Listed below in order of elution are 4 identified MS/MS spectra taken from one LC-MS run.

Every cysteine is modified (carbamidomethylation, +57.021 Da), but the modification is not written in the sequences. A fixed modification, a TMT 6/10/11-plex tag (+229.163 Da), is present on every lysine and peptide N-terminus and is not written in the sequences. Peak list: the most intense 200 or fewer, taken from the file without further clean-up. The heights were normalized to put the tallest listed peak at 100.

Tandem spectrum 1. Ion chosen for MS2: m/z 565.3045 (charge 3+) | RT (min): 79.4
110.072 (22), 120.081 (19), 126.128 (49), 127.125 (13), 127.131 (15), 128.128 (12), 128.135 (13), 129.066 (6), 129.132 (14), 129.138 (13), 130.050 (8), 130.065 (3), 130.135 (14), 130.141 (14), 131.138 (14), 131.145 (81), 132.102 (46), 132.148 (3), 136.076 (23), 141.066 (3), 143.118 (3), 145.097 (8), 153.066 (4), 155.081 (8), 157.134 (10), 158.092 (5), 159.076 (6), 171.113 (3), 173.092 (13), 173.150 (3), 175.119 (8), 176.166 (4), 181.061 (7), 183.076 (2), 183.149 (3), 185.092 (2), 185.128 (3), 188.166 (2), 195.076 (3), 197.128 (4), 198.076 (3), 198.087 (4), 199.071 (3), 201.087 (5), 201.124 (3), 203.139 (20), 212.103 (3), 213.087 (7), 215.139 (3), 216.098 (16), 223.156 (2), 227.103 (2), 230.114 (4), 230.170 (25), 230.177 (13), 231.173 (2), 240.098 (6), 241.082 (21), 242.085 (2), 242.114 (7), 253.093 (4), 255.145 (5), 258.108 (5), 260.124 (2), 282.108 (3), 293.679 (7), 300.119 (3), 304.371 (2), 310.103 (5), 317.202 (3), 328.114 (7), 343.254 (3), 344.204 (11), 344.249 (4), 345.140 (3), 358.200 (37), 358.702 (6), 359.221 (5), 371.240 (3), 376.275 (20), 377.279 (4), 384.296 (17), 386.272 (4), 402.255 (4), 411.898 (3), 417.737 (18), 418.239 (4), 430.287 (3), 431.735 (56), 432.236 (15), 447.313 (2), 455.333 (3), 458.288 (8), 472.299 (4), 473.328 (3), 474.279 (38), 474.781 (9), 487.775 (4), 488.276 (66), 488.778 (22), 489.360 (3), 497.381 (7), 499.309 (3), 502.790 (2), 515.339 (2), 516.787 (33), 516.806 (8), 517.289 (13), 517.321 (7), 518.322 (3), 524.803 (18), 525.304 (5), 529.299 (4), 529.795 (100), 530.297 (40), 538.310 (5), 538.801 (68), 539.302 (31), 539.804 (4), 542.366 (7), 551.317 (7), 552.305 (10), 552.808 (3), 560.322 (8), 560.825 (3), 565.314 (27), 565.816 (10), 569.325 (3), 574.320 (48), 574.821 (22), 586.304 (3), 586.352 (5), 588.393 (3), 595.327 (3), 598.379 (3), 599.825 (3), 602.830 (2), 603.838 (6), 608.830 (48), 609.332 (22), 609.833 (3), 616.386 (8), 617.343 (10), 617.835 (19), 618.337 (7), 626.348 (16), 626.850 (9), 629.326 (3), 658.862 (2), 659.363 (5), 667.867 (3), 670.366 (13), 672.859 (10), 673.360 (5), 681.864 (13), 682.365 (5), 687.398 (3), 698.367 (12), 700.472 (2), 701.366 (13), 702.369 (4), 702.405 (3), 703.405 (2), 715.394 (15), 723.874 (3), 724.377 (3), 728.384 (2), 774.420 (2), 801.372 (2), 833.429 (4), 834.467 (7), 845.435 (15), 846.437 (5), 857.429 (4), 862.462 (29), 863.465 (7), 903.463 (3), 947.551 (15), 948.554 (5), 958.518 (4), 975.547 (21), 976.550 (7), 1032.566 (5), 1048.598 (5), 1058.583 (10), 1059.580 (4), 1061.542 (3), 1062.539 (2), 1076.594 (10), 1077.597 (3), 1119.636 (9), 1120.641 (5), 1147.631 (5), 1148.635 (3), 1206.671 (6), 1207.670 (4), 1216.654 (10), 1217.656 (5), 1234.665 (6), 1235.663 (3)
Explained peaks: 529.80 b7-18^2, 131.15 reporter ion, 538.80 b7^2, 488.28 b6^2, 431.74 b5^2, 126.13 reporter ion, 608.83 b9-18^2, 574.32 b8^2, 132.10 y1, 530.30 b7-18^2 M+1, 358.20 b4^2, 539.30 b7^2 M+1, 862.46 b5, 230.17 intact tag, 574.82 b8^2 M+1, 488.78 b6^2 M+1, 609.33 b9-18^2 M+1, 975.55 b6, 203.14 y2, 120.08 immonium F, 617.84 b9^2, 216.10 internal-SQ, 715.39 b4, 127.13 reporter ion, 845.44 b5-17, 432.24 b5^2 M+1, 947.55 a6, 131.14 reporter ion, 130.14 reporter ion, 130.14 reporter ion, 129.13 reporter ion, 128.14 reporter ion, 173.09 internal-TA, 129.14 reporter ion, 681.86 b10^2, 127.13 reporter ion, 698.37 b4-17, 128.13 reporter ion, 1216.65 b9-18, 672.86 b10-18^2, 1076.59 b7, 1058.58 b7-18, 1119.64 a8, 145.10 internal-TA-28, 155.08 internal-TA-18, 242.11 internal-TAS-18, 293.68 b3^2, 863.47 b5 M+1, 618.34 b9^2 M+1, 834.47 a5, 976.55 b6 M+1, 159.08 internal-AS, 358.70 b4^2 M+1, 1234.67 b9, 240.10 internal-QE-18, 1206.67 a9, 201.09 internal-AE, 948.55 a6 M+1, 1120.64 a8 M+1, 258.11 internal-QE, 1048.60 a7, 586.35 b3, 1147.63 b8, 673.36 b10-18^2 M+1, 846.44 b5-17 M+1, 682.37 b10^2 M+1, 1217.66 b9-18 M+1, 198.09 internal-SQ-18, 958.52 b6-17, 197.13 internal-LT-18, 1207.67 a9 M+1, 539.80 b7^2 M+2, 1059.58 b7-18 M+1, 230.11 internal-QE-28, 386.27 b1, 141.07 internal-AS-18, 569.33 b3-17, 1235.66 b9 M+1, 1077.60 b7 M+1, 1148.64 b8 M+1, 609.83 b9-18^2 M+2, 345.14 internal-SQE, 215.14 internal-LT, 132.15 reporter ion M+1, 687.40 a4, 185.13 y2-18, 183.08 internal-AE-18, 260.12 internal-TAS, 231.17 intact tag M+1
Call: RAEEFLTASQEAL
Confidence in the match: near certain

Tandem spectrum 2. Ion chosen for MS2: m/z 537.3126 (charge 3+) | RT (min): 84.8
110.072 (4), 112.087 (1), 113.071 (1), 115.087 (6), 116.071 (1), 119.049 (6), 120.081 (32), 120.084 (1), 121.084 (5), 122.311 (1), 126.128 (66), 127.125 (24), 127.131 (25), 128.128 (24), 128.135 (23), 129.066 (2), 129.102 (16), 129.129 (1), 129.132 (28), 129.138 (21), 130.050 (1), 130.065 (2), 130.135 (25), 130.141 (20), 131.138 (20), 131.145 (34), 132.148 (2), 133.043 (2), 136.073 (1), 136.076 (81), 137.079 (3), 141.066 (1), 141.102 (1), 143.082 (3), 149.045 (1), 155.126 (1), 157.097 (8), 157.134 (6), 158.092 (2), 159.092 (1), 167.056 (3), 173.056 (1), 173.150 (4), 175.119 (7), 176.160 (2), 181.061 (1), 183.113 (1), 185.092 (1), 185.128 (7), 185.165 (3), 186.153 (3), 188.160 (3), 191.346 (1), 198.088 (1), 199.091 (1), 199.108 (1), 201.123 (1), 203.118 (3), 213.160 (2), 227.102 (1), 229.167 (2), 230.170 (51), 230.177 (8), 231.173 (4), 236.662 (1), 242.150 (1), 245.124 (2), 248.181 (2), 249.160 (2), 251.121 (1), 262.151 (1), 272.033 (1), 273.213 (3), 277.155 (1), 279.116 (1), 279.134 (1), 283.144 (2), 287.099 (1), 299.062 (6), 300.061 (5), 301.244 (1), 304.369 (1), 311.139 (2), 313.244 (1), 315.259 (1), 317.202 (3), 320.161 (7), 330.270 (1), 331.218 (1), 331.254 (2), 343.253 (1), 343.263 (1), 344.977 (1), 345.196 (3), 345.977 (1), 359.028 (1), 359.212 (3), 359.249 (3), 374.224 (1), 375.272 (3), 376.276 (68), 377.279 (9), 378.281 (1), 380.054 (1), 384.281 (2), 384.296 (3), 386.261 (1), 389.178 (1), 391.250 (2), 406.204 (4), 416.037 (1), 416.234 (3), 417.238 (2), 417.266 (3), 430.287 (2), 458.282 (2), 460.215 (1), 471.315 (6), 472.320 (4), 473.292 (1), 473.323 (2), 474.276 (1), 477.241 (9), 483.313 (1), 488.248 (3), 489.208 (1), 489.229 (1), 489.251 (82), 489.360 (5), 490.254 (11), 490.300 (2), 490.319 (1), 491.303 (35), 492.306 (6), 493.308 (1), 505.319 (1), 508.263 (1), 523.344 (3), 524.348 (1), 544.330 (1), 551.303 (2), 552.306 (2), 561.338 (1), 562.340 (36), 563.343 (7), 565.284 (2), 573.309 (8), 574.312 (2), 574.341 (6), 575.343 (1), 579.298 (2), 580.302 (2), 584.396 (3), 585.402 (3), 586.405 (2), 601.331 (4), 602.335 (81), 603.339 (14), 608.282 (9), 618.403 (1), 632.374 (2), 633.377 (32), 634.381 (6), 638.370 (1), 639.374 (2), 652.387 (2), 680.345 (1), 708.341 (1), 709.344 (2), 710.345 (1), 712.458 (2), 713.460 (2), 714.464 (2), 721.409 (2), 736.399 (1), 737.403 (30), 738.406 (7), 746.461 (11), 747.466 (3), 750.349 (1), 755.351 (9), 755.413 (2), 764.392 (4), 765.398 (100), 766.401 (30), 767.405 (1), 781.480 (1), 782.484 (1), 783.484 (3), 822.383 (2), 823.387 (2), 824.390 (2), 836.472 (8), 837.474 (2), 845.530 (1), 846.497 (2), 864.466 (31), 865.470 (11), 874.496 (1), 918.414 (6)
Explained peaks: 765.40 b5, 489.25 b3, 136.08 immonium Y, 602.34 b4, 376.28 y1, 126.13 reporter ion, 230.17 intact tag, 562.34 y3, 491.30 y2, 131.15 reporter ion, 633.38 y4, 864.47 b6, 737.40 a5, 766.40 b5 M+1, 129.13 reporter ion, 127.13 reporter ion, 130.14 reporter ion, 127.13 reporter ion, 128.13 reporter ion, 128.14 reporter ion, 129.14 reporter ion, 131.14 reporter ion, 130.14 reporter ion, 603.34 b4 M+1, 746.46 y5, 490.25 b3 M+1, 865.47 b6 M+1, 377.28 y1 M+1, 836.47 a6, 563.34 y3 M+1, 185.13 internal-LA, 738.41 a5 M+1, 492.31 y2 M+1, 115.09 internal-AA-28, 157.13 internal-LA-28, 574.34 a4, 634.38 y4 M+1, 231.17 intact tag M+1, 137.08 immonium Y M+1, 143.08 internal-AA, 317.20 b1, 185.17 internal-VL-28, 747.47 y5 M+1, 359.25 y1-17, 249.16 internal-LY-28, 837.47 a6 M+1, 213.16 internal-VL, 132.15 reporter ion M+1, 767.41 b5 M+2, 374.22 b2, 173.06 internal-GD, 277.16 internal-LY, 493.31 y2 M+2, 474.28 y2-17, 544.33 y3-18, 845.53 y6, 129.13 reporter ion, 473.29 y2-18, 378.28 y1 M+2, 561.34 y8^2, 575.34 a4 M+1
Call: SGDLYVLAADK
Confidence in the match: near certain
Likely also present: EGYENFFDK/3 at m/z 536.28, with 416.23 b2, 579.30 b3, 638.37 y3, 708.34 b4, 822.38 b5

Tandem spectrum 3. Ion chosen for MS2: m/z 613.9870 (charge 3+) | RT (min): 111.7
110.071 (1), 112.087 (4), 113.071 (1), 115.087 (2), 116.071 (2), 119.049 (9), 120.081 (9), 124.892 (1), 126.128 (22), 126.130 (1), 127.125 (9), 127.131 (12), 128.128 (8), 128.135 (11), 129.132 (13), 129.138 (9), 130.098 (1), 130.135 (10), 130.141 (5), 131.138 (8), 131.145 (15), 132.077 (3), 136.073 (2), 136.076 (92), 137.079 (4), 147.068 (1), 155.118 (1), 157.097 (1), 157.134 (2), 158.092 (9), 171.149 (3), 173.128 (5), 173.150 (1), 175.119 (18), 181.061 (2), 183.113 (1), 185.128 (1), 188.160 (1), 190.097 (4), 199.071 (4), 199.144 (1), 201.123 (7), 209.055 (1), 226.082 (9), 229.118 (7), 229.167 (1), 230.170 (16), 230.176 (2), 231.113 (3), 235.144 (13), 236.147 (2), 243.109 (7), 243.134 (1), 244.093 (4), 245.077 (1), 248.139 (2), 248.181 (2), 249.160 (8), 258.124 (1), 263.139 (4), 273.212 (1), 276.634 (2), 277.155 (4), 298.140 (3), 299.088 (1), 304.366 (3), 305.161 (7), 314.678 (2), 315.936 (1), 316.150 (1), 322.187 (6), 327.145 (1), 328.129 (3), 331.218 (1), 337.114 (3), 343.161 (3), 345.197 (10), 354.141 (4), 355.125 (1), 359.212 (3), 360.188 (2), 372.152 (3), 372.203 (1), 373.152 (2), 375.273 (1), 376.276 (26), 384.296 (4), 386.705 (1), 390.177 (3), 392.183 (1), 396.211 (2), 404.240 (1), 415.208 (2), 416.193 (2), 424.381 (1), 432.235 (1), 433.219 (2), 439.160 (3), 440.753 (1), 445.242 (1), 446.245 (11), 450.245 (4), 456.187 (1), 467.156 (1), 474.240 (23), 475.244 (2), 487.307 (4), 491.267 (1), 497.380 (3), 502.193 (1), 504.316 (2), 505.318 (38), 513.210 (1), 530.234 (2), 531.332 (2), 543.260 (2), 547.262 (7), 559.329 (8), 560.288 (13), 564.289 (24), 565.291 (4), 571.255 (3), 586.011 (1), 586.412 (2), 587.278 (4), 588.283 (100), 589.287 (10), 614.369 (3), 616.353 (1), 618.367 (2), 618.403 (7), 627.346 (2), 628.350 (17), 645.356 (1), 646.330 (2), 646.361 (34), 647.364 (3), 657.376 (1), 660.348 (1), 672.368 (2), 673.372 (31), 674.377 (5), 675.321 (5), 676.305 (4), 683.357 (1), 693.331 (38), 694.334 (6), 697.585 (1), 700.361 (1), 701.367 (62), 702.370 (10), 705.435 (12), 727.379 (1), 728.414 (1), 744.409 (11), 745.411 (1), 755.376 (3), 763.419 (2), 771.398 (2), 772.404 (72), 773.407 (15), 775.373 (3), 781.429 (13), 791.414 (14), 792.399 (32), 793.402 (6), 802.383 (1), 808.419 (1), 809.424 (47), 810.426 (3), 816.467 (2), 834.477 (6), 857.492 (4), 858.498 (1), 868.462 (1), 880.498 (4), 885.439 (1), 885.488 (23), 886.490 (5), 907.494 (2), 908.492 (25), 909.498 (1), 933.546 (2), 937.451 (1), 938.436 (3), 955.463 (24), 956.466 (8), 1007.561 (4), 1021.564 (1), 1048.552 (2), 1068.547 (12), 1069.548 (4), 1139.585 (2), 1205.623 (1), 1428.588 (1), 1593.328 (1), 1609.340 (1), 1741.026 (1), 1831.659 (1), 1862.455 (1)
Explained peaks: 588.28 b3, 136.08 immonium Y, 772.40 b5, 701.37 b4, 693.33 y5, 792.40 y6, 673.37 a4, 955.46 y7, 564.29 y4, 474.24 b2, 885.49 b6, 126.13 reporter ion, 175.12 y1, 230.17 intact tag, 773.41 b5 M+1, 131.15 reporter ion, 235.14 internal-YV-28, 129.13 reporter ion, 560.29 a3, 127.13 reporter ion, 1068.55 y8, 128.14 reporter ion, 446.25 a2, 744.41 a5, 589.29 b3 M+1, 130.14 reporter ion, 345.20 b1, 702.37 b4 M+1, 226.08 internal-EN-18, 158.09 y1-17, 127.13 reporter ion, 129.14 reporter ion, 120.08 immonium F, 956.47 y7 M+1, 249.16 internal-LY-28, 131.14 reporter ion, 128.13 reporter ion, 229.12 internal-VE, 243.11 internal-NQ, 201.12 internal-VE-28, 305.16 y2-17, 547.26 y4-17, 322.19 y2, 694.33 y5 M+1, 793.40 y6 M+1, 130.14 reporter ion, 674.38 a4 M+1, 675.32 y5-18, 886.49 b6 M+1, 1069.55 y8 M+1, 137.08 immonium Y M+1, 354.14 internal-ENQ-18, 277.16 internal-LY, 857.49 a6, 244.09 internal-EN, 263.14 internal-YV, 112.09 immonium R-17, 450.25 y3, 565.29 y4 M+1, 676.31 y5-17, 390.18 internal-NQF, 372.15 internal-ENQ, 571.26 b3-17, 775.37 y6-17, 938.44 y7-17, 755.38 b5-17, 343.16 internal-VEN, 433.22 y3-17, 1048.55 b7, 1139.59 y9, 157.13 internal-LA-28, 475.24 b2 M+1, 373.15 internal-ENQ M+1, 236.15 internal-YV-28 M+1, 683.36 b4-18, 432.24 y3-18, 126.13 reporter ion, 745.41 a5 M+1, 868.46 b6-17, 937.45 y7-18, 392.18 internal-YVE, 858.50 a6 M+1, 185.13 internal-LA
Call: DENLALYVENQFR
Confidence in the match: near certain
Likely also present: ESLSYVVESIEK/3 at m/z 614.35, with 376.28 y1, 505.32 y2, 559.33 b3, 618.40 y3, 646.36 b4, 705.44 y4, 809.42 b5, 834.48 y5, 908.49 b6, 933.55 y6, 1007.56 b7

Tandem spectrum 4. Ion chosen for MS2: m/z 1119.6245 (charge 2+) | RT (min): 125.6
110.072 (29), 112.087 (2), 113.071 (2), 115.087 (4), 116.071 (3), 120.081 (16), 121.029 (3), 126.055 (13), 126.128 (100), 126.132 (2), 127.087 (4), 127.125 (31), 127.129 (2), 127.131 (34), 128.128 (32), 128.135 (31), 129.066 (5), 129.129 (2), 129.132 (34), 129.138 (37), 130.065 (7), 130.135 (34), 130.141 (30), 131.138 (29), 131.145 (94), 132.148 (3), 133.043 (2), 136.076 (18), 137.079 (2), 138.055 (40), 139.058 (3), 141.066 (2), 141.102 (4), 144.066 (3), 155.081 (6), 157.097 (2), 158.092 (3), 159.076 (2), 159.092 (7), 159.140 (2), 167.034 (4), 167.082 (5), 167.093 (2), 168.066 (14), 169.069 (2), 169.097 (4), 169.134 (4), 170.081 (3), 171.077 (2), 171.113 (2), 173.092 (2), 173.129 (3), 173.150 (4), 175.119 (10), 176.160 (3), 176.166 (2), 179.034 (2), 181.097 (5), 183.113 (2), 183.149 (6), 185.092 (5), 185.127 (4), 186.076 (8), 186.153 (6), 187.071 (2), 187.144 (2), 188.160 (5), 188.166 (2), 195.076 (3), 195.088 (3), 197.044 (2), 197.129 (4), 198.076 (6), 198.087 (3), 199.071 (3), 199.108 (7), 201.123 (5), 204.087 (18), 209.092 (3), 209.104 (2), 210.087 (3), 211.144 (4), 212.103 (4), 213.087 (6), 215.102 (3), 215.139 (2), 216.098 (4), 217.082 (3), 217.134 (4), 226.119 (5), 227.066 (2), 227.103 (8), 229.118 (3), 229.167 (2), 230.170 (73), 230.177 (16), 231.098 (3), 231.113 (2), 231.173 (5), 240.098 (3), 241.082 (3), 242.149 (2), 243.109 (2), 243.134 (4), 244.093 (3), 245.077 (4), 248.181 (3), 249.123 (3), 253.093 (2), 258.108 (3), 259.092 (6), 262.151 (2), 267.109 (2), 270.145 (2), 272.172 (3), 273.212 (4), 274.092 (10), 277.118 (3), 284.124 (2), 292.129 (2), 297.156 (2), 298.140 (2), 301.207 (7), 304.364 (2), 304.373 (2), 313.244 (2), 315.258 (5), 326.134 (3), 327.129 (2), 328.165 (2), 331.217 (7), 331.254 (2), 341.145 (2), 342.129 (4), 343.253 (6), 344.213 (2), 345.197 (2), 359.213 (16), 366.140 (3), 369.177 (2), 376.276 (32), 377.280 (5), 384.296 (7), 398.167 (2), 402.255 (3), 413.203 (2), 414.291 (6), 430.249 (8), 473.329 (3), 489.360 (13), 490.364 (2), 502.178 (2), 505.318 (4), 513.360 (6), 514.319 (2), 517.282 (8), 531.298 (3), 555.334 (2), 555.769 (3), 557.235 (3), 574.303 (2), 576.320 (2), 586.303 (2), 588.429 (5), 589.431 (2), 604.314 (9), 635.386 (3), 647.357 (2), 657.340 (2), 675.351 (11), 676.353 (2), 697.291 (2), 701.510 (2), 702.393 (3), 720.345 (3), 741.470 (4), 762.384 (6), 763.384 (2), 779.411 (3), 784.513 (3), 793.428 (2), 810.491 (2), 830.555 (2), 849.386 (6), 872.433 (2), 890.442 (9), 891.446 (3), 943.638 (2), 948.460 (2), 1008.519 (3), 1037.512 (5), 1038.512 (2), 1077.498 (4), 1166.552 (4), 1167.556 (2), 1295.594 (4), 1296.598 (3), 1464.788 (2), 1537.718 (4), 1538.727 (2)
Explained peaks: 126.13 reporter ion, 131.15 reporter ion, 230.17 intact tag, 129.14 reporter ion, 129.13 reporter ion, 130.14 reporter ion, 127.13 reporter ion, 376.28 y1, 128.13 reporter ion, 127.13 reporter ion, 128.14 reporter ion, 130.14 reporter ion, 131.14 reporter ion, 359.21 b1, 120.08 immonium F, 489.36 y2, 675.35 b5, 604.31 b4, 890.44 b7, 430.25 b2, 517.28 b3, 331.22 a1, 762.38 b6, 588.43 y3, 377.28 y1 M+1, 1037.51 b8, 1295.59 b10, 1537.72 b12, 1166.55 b9, 402.26 a2, 1296.60 b10 M+1, 891.45 b7 M+1, 132.15 reporter ion M+1, 1538.73 b12 M+1, 576.32 a4, 586.30 b4-18, 1038.51 b8 M+1, 647.36 a5, 129.13 reporter ion, 701.51 y4, 872.43 b7-18, 676.35 b5 M+1, 763.38 b6 M+1, 490.36 y2 M+1, 127.13 reporter ion, 1167.56 b9 M+1, 943.64 y6, 589.43 y3 M+1, 657.34 b5-18, 830.56 y5, 126.13 reporter ion
Call: EASSASQFEELEIVLK
Confidence in the match: very likely

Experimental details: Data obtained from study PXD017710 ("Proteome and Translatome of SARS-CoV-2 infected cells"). organism=Homo sapiens. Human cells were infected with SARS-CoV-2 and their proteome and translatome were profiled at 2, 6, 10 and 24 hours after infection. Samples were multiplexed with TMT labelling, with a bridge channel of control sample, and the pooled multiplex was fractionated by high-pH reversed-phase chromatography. Conditions of this sample: run type: fraction series; material: cells; fraction: 3. Protein digestion was performed with trypsin. Data were collected with HCD fragmentation on Q Exactive HF.